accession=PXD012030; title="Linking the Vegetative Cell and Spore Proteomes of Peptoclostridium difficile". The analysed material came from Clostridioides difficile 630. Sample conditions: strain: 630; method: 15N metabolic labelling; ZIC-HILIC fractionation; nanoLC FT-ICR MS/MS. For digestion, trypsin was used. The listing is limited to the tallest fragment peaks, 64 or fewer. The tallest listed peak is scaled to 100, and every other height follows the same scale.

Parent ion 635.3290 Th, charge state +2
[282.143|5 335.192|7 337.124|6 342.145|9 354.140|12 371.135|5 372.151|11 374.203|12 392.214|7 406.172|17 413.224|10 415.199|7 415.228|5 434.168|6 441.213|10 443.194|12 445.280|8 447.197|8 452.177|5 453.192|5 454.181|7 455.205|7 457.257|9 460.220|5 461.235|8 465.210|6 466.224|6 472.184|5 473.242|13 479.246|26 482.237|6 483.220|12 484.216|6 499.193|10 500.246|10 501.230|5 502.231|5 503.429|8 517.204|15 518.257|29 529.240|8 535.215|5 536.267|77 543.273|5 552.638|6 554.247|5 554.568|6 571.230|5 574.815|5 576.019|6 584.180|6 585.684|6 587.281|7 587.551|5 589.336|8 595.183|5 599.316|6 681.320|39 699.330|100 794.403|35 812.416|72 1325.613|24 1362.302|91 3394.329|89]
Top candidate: FNPVLYGSGSTK
Assignment confidence: confident, 99%
Modified residues: none
Calculated monoisotopic mass: 1268.6401 Da
Error: +2.6 ppm
Intensity explained: 44%
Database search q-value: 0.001
Residues the ladder does not order: F1-V4, S10-K12
What each peak is: 699.33 = y(7), 536.27 = y(6), 812.42 = y(8), 681.32 = y(7)-H2O, 794.40 = y(8)-H2O, 518.26 = y(6)-H2O, 479.25 = y(5), 374.20 = y(4)-H2O, 441.21 = b(4)-NH3, 342.15 = b(3)-NH3, 461.24 = y(5)-H2O, 335.19 = y(3), 392.21 = y(4)